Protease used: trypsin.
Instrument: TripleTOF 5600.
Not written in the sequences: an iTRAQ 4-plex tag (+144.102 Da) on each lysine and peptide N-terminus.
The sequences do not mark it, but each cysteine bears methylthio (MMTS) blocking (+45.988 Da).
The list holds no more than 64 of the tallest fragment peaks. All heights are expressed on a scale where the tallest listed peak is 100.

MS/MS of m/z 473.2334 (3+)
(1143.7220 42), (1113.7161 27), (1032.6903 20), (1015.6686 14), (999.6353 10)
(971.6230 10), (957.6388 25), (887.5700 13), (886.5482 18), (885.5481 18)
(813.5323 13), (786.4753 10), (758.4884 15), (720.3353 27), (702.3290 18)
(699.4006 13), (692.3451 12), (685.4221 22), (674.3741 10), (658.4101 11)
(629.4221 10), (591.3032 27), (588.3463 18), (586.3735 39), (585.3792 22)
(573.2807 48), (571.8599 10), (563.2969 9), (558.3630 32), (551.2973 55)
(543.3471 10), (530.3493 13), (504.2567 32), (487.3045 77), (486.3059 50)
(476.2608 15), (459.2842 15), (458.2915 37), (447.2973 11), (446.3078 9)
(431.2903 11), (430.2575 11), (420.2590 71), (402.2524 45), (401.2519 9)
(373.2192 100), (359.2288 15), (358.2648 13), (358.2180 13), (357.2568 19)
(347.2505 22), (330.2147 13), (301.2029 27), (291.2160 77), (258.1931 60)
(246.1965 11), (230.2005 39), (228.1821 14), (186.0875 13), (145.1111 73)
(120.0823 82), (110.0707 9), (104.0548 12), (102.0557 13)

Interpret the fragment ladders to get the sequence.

Precursor: m/z 473.2334; charge: 3+; neutral mass: 1416.678 Da.

From a start of water plus a proton (19.018), the y ions read from the C-terminal end:
y1 291.2160: +272.1982 = K(+144.10)
y2 420.2590: +129.0430 = E
y3 551.2973: +131.0383 = M
Difference between MH+ and the last y ion: 866.39 = a stretch of undetermined residues

b ladder from the N-terminus, baseline proton = 1.007:
b1 258.1931: +257.1858 = L/I with the terminal +144.10
b2 373.2192: +115.0261 = D
b3 504.2567: +131.0375 = M
b4 591.3032: +87.0465 = S
b5 720.3353: +129.0321 = E

Given the precursor mass, the b ion at 720.3353 and the y ion at 551.2973 break bonds that are 147.06 apart: F

IDMSEFMEK matches; calculated mass 1416.687 Da. The masses do not tell L from I, so that choice is not read from the ladders.

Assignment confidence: high, 99%
Fragment annotation: 291.2160 [y1], 420.2590 [y2], 551.2973 [y3], 258.1931 [b1], 373.2192 [b2], 504.2567 [b3], 591.3032 [b4], 720.3353 [b5], 402.2524 [y2-H2O], 573.2807 [b4-H2O], 702.3290 [b5-H2O], 230.2005 [a1], 476.2608 [a3], 563.2969 [a4], 692.3451 [a5], 102.0557 [imm(E)], 104.0548 [imm(M)], 120.0823 [imm(F)], 145.1111 [tag ion]